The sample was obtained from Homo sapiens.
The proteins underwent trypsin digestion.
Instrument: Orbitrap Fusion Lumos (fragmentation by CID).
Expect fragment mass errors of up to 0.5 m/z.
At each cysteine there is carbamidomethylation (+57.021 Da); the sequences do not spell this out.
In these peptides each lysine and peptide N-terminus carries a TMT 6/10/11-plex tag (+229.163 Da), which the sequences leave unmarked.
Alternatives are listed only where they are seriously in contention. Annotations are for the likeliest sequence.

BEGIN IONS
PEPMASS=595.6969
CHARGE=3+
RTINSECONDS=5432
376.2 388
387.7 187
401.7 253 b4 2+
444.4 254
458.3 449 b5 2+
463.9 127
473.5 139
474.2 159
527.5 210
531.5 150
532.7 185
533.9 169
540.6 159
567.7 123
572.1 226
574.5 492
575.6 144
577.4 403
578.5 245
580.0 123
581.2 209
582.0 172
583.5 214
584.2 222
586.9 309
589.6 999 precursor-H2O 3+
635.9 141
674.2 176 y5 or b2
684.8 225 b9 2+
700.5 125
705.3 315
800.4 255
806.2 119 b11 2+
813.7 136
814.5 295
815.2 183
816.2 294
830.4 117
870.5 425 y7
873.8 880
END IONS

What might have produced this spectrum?
1) KSGALPVAWLER (99%)

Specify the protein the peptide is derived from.
GPI-anchor transamidase component GPAA1 (GPAA1, O43292), residues 83 to 94.